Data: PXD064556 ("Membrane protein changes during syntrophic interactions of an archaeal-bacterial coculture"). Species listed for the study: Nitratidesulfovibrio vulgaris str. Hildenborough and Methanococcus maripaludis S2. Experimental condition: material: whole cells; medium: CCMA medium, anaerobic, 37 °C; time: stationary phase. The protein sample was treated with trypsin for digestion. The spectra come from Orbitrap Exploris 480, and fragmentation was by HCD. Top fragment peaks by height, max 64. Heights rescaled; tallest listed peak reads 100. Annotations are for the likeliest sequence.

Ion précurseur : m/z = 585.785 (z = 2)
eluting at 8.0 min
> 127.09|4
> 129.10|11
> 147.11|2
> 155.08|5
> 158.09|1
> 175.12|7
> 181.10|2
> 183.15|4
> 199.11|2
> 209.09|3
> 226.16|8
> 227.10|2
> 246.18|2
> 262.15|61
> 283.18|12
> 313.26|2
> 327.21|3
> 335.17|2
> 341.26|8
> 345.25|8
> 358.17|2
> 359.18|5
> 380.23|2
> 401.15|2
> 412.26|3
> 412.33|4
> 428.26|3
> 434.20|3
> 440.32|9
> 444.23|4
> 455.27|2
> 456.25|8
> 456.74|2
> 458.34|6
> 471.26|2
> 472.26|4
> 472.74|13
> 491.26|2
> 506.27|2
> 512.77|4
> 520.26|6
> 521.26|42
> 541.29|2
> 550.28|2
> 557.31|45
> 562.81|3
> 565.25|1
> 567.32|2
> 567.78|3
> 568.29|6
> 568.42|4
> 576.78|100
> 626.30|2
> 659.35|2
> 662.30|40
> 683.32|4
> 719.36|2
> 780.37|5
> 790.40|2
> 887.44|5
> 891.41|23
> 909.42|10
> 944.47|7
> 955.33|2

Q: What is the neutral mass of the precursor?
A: 1169.555 Da, i.e. (m/z − 1.00728) × 2.

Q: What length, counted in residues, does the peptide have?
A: 11 residues long.

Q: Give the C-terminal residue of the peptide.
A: Arginine (R)

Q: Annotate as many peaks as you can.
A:
- int PG-CO, 127.09
- int PG, 155.08
- y1-NH3, 158.09
- y1, 175.12
- a2, 199.11
- b2-H2O, 209.09
- int PK, 226.16
- b2, 227.10
- y2, 262.15
- int GPK, 283.18
- int PGPK, 380.23
- int PMGD, 401.15
- y4, 434.20
- y8++, 444.23
- y9++, 472.74
- b5-H2O, 491.26
- y10++, 521.26
- precursor-H2O++, 576.78
- int PKPMGD, 626.30
- y6, 662.30
- b7-H2O, 719.36
- y7, 790.40
- y8, 887.44
- b9-H2O, 891.41
- b9, 909.42
- y9, 944.47

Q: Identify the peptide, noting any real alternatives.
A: {"EPGPKPMGDSR": "99%"}

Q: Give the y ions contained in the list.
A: y1, y2, y4, y6, y7, y8, y9 and y10.